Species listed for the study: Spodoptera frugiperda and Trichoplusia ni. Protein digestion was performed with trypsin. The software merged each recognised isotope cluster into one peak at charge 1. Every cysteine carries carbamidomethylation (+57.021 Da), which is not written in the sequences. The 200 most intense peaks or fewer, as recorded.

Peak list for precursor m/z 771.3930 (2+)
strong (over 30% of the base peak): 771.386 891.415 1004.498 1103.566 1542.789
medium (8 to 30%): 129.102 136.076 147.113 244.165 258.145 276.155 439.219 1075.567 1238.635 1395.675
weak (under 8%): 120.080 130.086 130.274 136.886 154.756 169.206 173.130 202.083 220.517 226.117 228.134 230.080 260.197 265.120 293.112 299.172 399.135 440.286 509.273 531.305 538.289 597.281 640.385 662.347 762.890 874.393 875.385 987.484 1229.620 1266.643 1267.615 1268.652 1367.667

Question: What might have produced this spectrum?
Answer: RFQVMNDIVYEK (firm)

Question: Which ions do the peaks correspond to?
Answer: 120.080 immonium F, 129.102 y1-18, 130.086 y1-17, 136.076 immonium Y, 147.113 y1, 228.134 int QV, 258.145 y2-18, 265.120 int YE-28, 276.155 y2, 293.112 int YE, 439.219 y3, 531.305 b4, 538.289 y4, 662.347 b5, 762.890 precursor-17^2+, 874.393 b7-17, 891.415 b7, 987.484 b8-17, 1004.498 b8, 1075.567 a9, 1103.566 b9, 1238.635 a10, 1266.643 b10, 1367.667 y11-18, 1395.675 b11

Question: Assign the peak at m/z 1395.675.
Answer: m/z 1395.675 = b11; the first 11 residues (RFQVMNDIVYE), charge 1+.